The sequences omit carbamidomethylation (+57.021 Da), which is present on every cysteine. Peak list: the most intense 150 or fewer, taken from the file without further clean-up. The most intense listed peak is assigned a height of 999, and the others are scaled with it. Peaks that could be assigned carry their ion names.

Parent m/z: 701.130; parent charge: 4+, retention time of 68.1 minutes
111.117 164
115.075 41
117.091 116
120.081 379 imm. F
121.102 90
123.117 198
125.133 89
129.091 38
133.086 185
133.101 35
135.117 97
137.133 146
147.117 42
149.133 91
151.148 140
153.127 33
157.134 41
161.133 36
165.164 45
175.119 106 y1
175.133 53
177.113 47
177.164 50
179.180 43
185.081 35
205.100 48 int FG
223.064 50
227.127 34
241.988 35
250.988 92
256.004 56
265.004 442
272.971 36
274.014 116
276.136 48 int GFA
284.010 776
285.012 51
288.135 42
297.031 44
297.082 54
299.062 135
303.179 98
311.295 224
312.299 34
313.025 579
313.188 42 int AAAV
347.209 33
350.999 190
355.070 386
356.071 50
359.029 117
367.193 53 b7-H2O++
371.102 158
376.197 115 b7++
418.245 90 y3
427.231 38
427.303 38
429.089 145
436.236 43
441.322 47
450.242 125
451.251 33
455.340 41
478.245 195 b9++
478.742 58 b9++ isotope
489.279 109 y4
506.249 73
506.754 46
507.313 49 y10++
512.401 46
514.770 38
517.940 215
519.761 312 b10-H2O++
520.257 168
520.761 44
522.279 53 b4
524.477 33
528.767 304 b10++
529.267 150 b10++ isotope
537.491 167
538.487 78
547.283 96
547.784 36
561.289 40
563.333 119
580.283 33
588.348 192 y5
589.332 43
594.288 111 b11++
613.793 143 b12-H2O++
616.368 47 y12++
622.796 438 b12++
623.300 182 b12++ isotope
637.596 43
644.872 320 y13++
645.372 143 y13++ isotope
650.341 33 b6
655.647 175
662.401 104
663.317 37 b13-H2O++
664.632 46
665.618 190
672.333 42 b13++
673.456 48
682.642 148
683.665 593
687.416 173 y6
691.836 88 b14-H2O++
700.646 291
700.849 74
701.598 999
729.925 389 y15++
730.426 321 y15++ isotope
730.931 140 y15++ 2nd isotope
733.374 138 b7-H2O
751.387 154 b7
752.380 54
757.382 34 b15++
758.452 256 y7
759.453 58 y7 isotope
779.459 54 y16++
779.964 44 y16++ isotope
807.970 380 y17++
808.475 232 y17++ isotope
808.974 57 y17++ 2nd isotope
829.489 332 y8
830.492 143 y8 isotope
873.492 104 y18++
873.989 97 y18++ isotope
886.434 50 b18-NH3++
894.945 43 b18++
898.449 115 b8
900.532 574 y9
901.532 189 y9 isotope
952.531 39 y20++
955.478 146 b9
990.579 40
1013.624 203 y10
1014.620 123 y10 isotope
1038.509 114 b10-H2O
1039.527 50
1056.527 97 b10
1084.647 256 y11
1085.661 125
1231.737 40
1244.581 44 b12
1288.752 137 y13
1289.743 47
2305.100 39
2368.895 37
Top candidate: HRLDAGTFGTMGVGLGFAIAAAVVAKDR - 99%
PTMs: none | Molecular formula: C124H201N37O35S | Calculated mass: 2800.4807 Da | Backbone bonds with an ion: 21 of 27 | Taxon: Homo sapiens | Measured neutral mass: 2800.491 Da | Order taken from the database: H1-D4, A5-G6, G14-L15, K26-D27

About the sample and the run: The sample analysed here came from Homo sapiens. The protease here was trypsin. The fragments were produced by HCD.